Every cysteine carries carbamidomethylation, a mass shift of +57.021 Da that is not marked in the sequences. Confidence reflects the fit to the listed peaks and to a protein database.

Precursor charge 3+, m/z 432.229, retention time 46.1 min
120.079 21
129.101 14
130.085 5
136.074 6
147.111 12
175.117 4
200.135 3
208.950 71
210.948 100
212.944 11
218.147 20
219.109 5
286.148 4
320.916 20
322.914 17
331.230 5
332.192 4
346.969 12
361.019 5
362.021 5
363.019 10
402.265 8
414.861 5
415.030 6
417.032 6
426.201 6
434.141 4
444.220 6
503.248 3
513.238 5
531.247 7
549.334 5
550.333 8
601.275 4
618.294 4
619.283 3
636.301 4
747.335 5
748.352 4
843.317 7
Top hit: ERTGSSQFAIAK
P(correct): 99%
Mods: none
Matched intensity: 28%
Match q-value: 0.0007
Observed mass: 1293.665 Da
Residues the ladder does not order: E1-R2, T3-G4, S6-Q7
Peak labels:
  120.079 imm. F
  129.101 y(1)-H2O
  130.085 y(1)-NH3
  147.111 y(1)
  200.135 y(2)-H2O
  218.147 y(2)
  286.148 b(2)
  331.230 y(3)
  332.192 internal FAI
  402.265 y(4)
  426.201 b(4)-H2O
  444.220 b(4)
  503.248 a(5)
  513.238 b(5)-H2O
  531.247 b(5)
  549.334 y(5)

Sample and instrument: Sample conditions: organism: Nicotiana benthamiana. Proteolysis: trypsin. Mass spectrometer Orbitrap Exploris 480, fragmentation HCD.